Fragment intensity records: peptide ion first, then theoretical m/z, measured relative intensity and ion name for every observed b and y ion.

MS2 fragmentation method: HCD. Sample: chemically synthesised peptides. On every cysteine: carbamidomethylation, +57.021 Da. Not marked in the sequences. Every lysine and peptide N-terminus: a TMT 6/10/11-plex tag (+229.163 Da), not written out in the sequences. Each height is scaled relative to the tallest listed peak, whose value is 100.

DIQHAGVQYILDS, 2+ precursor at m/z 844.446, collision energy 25
- 334.161  2 = y_3
- 345.197  2 = b_1
- 426.232  3 = b_6^2+
- 447.245  1 = y_4
- 458.281  1 = b_2
- 475.766  6 = b_7^2+
- 539.796  34 = b_8^2+
- 586.340  4 = b_3
- 610.308  3 = y_5
- 621.327  91 = b_9^2+
- 677.869  100 = b_10^2+
- 723.399  8 = b_4
- 734.411  50 = b_11^2+
- 738.367  3 = y_6
- 791.925  68 = b_12^2+
- 794.436  8 = b_5
- 851.457  2 = b_6
- 950.526  9 = b_7
- 1078.584  5 = b_8
- 1102.553  1 = y_10
- 1241.648  2 = b_9

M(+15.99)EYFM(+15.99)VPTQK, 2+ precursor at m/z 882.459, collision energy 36
- 376.276  19 = y_1
- 377.206  6 = b_1
- 504.334  13 = y_2
- 506.248  8 = b_2
- 548.307  1 = y_7^2+
- 669.312  7 = b_3
- 702.435  100 = y_4
- 801.503  14 = y_5
- 816.380  7 = b_4
- 948.539  1 = y_6
- 963.415  4 = b_5
- 1062.484  4 = b_6
- 1095.607  3 = y_7
- 1258.670  2 = y_8
- 1387.713  2 = y_9

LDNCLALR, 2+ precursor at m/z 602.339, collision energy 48
- 175.119  100 = y_1
- 288.203  11 = y_2
- 343.254  31 = b_1
- 359.240  10 = y_3
- 458.281  63 = b_2
- 472.324  11 = y_4
- 572.324  47 = b_3
- 632.355  4 = y_5
- 732.355  46 = b_4
- 746.398  31 = y_6
- 845.439  13 = b_5
- 861.425  5 = y_7
- 916.476  4 = b_6

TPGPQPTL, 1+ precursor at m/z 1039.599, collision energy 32
- 233.150  2 = y_2
- 330.202  24 = y_3
- 331.218  37 = b_1
- 428.271  1 = b_2
- 458.261  1 = y_4
- 485.292  15 = b_3
- 555.314  11 = y_5
- 582.345  2 = b_4
- 612.335  4 = y_6
- 709.388  100 = y_7
- 710.403  33 = b_5
- 908.504  4 = b_7

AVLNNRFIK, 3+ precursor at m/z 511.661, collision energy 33
- 245.184  3 = y_2^2+
- 301.207  20 = b_1
- 318.718  2 = y_3^2+
- 376.276  100 = y_1
- 396.768  9 = y_4^2+
- 400.276  46 = b_2
- 449.277  61 = b_6^2+
- 453.790  8 = y_5^2+
- 489.360  68 = y_2
- 510.811  8 = y_6^2+
- 513.360  36 = b_3
- 522.811  15 = b_7^2+
- 567.353  13 = y_7^2+
- 579.353  17 = b_8^2+
- 616.887  23 = y_8^2+
- 627.403  27 = b_4
- 636.428  66 = y_3
- 741.446  7 = b_5

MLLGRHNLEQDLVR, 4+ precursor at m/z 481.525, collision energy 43
- 175.119  76 = y_1
- 274.187  34 = y_2
- 313.192  8 = b_6^3+
- 351.206  17 = b_7^3+
- 361.211  50 = b_1
- 387.271  71 = y_3
- 388.901  1 = b_8^3+
- 400.754  77 = b_5^2+
- 431.915  1 = b_9^3+
- 469.284  67 = b_6^2+
- 474.295  51 = b_2
- 502.298  40 = y_4
- 526.305  100 = b_7^2+
- 582.847  9 = b_8^2+
- 587.379  13 = b_3
- 630.357  30 = y_5
- 644.400  9 = b_4
- 647.369  9 = b_9^2+
- 668.858  1 = y_11^2+
- 759.400  10 = y_6
- 768.911  2 = b_11^2+
- 800.501  10 = b_5

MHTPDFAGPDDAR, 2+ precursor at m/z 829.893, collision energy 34
- 175.119  18 = y_1
- 246.156  100 = y_2
- 361.183  13 = y_3
- 361.211  23 = b_1
- 498.270  28 = b_2
- 543.766  5 = b_8^2+
- 599.317  36 = b_3
- 630.284  8 = y_6
- 811.397  28 = b_5
- 848.390  49 = y_8
- 958.465  5 = b_6
- 963.417  5 = y_9
- 1029.503  10 = b_7
- 1060.469  44 = y_10
- 1086.524  5 = b_8
- 1161.517  8 = y_11
- 1298.576  23 = y_12
- 1413.631  18 = b_11

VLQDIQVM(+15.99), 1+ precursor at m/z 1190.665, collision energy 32
- 166.053  1 = y_1
- 265.122  2 = y_2
- 329.239  19 = b_1
- 442.323  19 = b_2
- 570.381  18 = b_3
- 685.408  100 = b_4
- 798.492  41 = b_5
- 926.551  66 = b_6
- 1025.619  28 = b_7

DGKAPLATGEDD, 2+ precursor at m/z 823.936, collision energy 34
- 134.045  5 = y_1
- 249.072  13 = y_2
- 345.197  45 = b_1
- 378.114  2 = y_3
- 402.219  3 = b_2
- 435.136  2 = y_4
- 520.829  100 = b_6^2+
- 536.183  7 = y_5
- 556.347  94 = b_7^2+
- 606.871  49 = b_8^2+
- 607.221  5 = y_6
- 635.382  32 = b_9^2+
- 699.903  50 = b_10^2+
- 720.305  1 = y_7
- 757.417  70 = b_11^2+
- 759.477  19 = b_3
- 817.357  12 = y_8
- 830.514  23 = b_4
- 888.395  3 = y_9
- 927.566  4 = b_5
- 1040.651  11 = b_6
- 1111.688  9 = b_7
- 1212.735  2 = b_8
- 1245.652  1 = y_10
- 1302.674  13 = y_11

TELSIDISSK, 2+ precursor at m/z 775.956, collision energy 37
- 331.218  33 = b_1
- 376.276  50 = y_1
- 460.260  62 = b_2
- 463.308  22 = y_2
- 550.340  53 = y_3
- 573.345  35 = b_3
- 660.377  48 = b_4
- 663.424  71 = y_4
- 773.461  14 = b_5
- 778.451  36 = y_5
- 888.488  100 = b_6
- 891.535  14 = y_6
- 978.567  31 = y_7
- 1001.572  21 = b_7
- 1088.604  11 = b_8
- 1091.651  19 = y_8
- 1175.636  7 = b_9
- 1220.694  10 = y_9